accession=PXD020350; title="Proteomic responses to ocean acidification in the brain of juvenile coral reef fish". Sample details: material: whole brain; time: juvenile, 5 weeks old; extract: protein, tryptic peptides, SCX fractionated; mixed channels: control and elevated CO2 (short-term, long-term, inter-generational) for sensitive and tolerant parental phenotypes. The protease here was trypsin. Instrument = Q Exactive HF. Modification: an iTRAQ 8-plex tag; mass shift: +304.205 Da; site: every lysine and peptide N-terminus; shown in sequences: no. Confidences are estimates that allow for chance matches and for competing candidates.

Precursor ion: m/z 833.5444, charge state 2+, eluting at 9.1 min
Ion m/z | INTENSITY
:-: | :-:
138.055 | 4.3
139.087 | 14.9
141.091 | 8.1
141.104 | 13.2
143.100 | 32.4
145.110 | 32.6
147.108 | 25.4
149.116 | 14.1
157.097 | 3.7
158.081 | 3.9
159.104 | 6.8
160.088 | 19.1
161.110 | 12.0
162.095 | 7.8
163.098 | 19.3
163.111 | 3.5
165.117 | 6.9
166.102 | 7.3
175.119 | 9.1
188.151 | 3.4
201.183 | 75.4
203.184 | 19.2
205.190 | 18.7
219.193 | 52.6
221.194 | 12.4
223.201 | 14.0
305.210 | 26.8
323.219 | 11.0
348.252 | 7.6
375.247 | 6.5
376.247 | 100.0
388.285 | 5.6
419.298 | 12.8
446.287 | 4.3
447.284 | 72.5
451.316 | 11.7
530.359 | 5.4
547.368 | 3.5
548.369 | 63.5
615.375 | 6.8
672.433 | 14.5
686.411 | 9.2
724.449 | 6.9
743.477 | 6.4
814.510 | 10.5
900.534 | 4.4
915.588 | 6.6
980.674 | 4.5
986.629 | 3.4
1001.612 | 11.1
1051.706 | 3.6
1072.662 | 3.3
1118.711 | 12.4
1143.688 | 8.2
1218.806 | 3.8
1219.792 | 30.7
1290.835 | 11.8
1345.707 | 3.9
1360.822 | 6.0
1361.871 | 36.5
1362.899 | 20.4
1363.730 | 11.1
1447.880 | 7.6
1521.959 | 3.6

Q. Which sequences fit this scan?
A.
1) AAPAAKPK, probability 99%

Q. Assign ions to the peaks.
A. b1 at 376.25, b2 at 447.28, y2 at 548.37, y6 at 1219.79, tag ion at 305.21, int(PAAK) at 672.43, b6 at 1118.71, y7 at 1290.84, y1 at 451.32, b5 at 686.41, a1 at 348.25, b4 at 615.38, y2-H2O at 530.36, y3 at 980.67, y4 at 1051.71

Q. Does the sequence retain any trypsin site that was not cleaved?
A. Count: 0.

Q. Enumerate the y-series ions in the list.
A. y1, y2, y3, y4, y6 and y7.